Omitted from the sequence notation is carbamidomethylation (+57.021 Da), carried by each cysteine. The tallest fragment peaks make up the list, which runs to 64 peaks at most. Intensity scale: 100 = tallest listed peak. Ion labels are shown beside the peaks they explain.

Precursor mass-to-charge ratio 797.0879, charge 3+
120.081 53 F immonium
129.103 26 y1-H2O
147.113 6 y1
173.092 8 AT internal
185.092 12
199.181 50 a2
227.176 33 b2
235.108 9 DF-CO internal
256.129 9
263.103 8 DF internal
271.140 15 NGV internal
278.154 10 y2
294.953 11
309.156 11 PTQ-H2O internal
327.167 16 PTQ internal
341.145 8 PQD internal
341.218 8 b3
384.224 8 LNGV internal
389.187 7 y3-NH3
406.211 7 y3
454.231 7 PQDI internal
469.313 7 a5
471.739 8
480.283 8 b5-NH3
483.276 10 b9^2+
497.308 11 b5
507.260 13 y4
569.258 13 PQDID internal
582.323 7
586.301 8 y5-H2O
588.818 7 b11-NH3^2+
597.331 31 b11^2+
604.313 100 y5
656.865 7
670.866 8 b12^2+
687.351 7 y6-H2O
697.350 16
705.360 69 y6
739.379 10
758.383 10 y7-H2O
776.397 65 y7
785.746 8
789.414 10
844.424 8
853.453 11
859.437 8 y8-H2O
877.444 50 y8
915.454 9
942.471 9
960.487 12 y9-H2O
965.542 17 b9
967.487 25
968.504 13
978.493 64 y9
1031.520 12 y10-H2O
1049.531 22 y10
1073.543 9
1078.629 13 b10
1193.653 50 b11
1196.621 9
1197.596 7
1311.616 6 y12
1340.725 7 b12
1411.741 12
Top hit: LLNGVKPQDIDFATTATPTQMK
How sure: 99%
Mods: none; Elemental formula: C105H173N27O34S; Theoretical neutral mass: 2388.2359 Da; Intensity explained: 82%; Backbone bonds with an ion: 16 of 21; Organism: Homo sapiens; Neutral mass: 2388.242 Da; Stretches of unproven order: G4-V5, K6-D9

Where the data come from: The biological material was derived from Homo sapiens. For these spectra the fragmentation method was HCD.